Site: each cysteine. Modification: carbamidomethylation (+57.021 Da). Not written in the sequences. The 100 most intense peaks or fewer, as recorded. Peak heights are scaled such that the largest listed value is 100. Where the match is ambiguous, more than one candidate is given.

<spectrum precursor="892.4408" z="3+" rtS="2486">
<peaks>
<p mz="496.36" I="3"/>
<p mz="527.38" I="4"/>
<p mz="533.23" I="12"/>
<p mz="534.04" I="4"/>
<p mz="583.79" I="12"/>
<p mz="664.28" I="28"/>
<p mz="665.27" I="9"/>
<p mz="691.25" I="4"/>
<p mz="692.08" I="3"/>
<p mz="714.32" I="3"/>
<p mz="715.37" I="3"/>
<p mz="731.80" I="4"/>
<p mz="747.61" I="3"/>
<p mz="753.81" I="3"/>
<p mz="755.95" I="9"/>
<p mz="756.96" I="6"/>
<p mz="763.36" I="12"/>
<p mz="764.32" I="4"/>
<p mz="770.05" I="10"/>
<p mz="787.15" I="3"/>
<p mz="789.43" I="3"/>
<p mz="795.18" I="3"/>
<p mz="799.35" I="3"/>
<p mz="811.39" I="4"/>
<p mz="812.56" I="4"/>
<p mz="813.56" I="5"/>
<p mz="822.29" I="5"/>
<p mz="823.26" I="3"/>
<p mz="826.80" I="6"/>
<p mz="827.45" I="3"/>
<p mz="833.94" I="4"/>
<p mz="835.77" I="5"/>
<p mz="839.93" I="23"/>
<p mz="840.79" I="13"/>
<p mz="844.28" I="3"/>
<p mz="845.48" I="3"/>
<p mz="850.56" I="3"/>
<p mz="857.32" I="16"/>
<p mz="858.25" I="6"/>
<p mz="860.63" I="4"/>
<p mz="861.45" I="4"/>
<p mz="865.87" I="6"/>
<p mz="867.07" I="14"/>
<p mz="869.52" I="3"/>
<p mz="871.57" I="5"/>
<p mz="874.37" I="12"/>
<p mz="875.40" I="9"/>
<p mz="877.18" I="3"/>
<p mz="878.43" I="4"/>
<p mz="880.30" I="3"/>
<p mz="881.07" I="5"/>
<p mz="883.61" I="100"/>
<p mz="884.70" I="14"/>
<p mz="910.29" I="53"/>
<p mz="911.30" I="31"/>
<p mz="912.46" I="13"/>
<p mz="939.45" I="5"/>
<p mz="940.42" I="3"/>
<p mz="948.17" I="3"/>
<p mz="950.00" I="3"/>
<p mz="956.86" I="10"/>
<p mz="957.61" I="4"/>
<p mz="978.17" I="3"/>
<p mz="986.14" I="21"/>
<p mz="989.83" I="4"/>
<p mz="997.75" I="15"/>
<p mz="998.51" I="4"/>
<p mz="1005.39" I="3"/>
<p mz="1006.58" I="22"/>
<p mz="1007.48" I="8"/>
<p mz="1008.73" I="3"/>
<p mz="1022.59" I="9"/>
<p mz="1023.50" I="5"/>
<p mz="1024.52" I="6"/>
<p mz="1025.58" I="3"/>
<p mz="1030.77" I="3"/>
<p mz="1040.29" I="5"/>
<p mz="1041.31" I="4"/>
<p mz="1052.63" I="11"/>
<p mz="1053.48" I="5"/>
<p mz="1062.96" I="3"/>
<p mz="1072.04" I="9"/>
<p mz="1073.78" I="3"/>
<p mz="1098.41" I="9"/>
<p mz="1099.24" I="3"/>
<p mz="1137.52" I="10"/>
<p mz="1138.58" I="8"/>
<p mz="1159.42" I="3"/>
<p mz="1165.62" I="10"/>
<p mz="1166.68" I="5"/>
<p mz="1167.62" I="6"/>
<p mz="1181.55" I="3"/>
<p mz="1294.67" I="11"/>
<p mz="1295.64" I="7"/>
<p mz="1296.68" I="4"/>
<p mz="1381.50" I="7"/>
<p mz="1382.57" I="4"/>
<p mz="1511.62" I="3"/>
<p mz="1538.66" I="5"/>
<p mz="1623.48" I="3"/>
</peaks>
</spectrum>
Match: IPGDLPAFQILEN[Deamidated]ENIFVMDQDR
Match confidence: 85%
Other candidates: IPGDLPAFQILENEN[Deamidated]IFVMDQDR (5%)
Modified residues: deamidation on N13; Formula: C119H183N29O39S; Precursor mass error: +2.1 ppm; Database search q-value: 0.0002; Measured neutral mass: 2674.301 Da
Fragment annotation (first sequence):
mz,ion
496.36,b5
533.23,y4
534.04,y4 iso1
583.79,b11(2+)
664.28,y5
665.27,y5 iso1
691.25,y11(2+)
755.95,y12(2+)
763.36,y6
764.32,y6 iso1
770.05,b14(2+)
811.39,b8
874.37,b16-H2O(2+)
883.61,b16(2+)
910.29,y7
911.30,y7 iso1
939.45,b9
940.42,b9 iso1
956.86,b17(2+)
997.75,b18-H2O(2+) or y16-H2O(2+)
1006.58,y16(2+) or b18(2+)
1052.63,b10
1053.48,b10 iso1
1072.04,b19(2+)
1137.52,y9
1138.58,y9 iso1
1165.62,b11
1166.68,b11 iso1
1294.67,b12
1295.64,b12 iso1
1381.50,y11
1382.57,y11 iso1
1538.66,b14

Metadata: Origin (species): Eubacterium limosum. Conditions of this sample: strain: ATCC 8486; genome: CP019962.1; material: cells; treatment: gamma-butyrobetaine as growth substrate; dose: 50 mM; medium: defined anaerobic low salt medium. The peptides come from proteins digested with trypsin. The measurements were made on Orbitrap Fusion. Low-resolution MS/MS; allow 0.5 m/z on fragment masses.